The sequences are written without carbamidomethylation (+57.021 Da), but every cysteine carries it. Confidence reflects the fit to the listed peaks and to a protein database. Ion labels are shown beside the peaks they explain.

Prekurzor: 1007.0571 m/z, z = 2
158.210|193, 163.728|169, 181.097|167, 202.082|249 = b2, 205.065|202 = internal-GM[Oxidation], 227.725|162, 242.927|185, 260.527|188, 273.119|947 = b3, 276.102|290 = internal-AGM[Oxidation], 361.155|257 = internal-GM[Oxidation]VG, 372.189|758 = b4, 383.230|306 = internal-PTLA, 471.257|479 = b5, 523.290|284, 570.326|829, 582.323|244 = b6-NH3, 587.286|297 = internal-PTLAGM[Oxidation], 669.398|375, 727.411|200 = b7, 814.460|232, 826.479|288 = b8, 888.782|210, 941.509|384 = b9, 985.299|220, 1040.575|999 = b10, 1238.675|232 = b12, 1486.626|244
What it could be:
- SNAVVKQVDVPTLAGM[Oxidation]VGVL, probability 0.90
Mass error: +1.0 ppm; Intensity explained: 64%; Backbone bonds with an ion: 9 of 19; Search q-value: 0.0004; Neutral mass: 2012.100 Da

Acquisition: Sample source (organism): Caenorhabditis elegans. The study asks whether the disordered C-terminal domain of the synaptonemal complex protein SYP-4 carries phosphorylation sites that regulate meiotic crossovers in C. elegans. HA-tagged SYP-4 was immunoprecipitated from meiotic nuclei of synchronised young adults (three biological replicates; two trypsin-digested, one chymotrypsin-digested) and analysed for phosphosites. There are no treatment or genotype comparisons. Sample conditions: strain: syp-4::ha(ie29); gfp::cosa-1(meIs8); genotype: HA-tagged SYP-4, GFP-tagged COSA-1; material: meiotic nuclei from germline; time: young adult (48 hours after L1); medium: peptone-enriched nematode growth medium with E. coli OP50; treatment: bait: anti-HA antibody (SYP-4::HA); extract: anti-HA immunoprecipitation, in-gel digestion. Cleavage enzyme: chymotrypsin.